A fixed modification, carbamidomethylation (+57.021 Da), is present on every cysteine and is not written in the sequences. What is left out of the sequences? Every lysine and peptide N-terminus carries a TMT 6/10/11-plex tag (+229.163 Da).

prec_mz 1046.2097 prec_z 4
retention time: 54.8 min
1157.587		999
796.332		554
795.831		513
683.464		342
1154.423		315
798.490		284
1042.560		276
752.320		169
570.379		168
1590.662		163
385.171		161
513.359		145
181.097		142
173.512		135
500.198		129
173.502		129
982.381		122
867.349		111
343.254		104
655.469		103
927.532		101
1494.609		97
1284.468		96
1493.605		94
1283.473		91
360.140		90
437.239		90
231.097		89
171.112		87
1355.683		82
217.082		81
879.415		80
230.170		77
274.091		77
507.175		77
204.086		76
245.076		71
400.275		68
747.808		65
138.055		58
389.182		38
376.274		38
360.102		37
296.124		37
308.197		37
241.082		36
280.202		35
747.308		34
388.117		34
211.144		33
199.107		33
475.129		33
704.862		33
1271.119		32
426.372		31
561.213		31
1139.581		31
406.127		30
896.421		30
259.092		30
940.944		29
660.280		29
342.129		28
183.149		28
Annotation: y6 at 752.320 | y7 +D at 867.349 | y8 +D at 982.381 | y10 +GD at 1154.423 | y11 +E at 1283.473 | y13 +PL at 1493.605 | y13(2+) at 747.308 | y14 +P at 1590.662 | y14(2+) at 795.831 | b1 +L at 343.254 | b2 +G at 400.275 | b3 +L at 513.359 | b4 +G at 570.379 | b5 +I at 683.464 | b6 +D at 798.490 | b7 +E at 927.532 | b8 +D at 1042.560 | b9 +D at 1157.587 | b11 +PT at 1355.683 | y2-18 at 259.092 | b9-18 at 1139.581 | a5 at 655.469 | internal GL at 171.112 | internal PT-18 at 181.097 | internal PL-28 at 183.149 | internal PT at 199.107 | internal PL at 211.144 | internal DT at 217.082 | internal TE at 231.097 | internal DE at 245.076 | internal PPL at 308.197 | internal TEE-18 at 342.129 | internal DED at 360.102 | internal TEE at 360.140 | internal DPTA at 385.171 | internal EEM(+15.99)-18 at 388.117 | internal EEM(+15.99) at 406.127 | internal PPLE at 437.239 | internal DEDD at 475.129 | internal PTADD at 500.198 | internal TEEM(+15.99) at 507.175 | intact tag at 230.170 | y14(2+) M+1 at 796.332 | y11 M+1 at 1284.468 | y13 M+1 at 1494.609
Proposed peptide: LGLGIDEDDPTADDTSAAVTEEM(+15.99)PPLEGDDDTSRMEE - 0.90
Monoisotopic mass: 4180.8151 Da
Share of listed intensity explained: 86%
From protein: Heat shock protein HSP 90-alpha (HSP90AA1, P07900)
Protein positions: 694-730
Species: Homo sapiens
Neutral mass: 4180.810 Da
Peptide ends: one end was not made by the enzyme
Residues whose order the peaks leave open: P10-T11, A12-M23, P25-L26, G28-D29, T32-E37

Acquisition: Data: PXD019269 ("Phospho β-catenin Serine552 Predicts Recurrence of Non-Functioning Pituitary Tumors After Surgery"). Organism(s): Homo sapiens. Experimental condition: material: pituitary tumour tissue; clinical group: non-functioning pituitary tumour; extract: TiO2 phosphopeptide enrichment; tmt channels: non-invasive/non-recurrent (126), invasive (127, 129), recurrent (130); fraction: bRPLC fraction 10. Enzyme used for proteolysis: trypsin. Peptides were fragmented with HCD and the spectra were recorded on LTQ Orbitrap.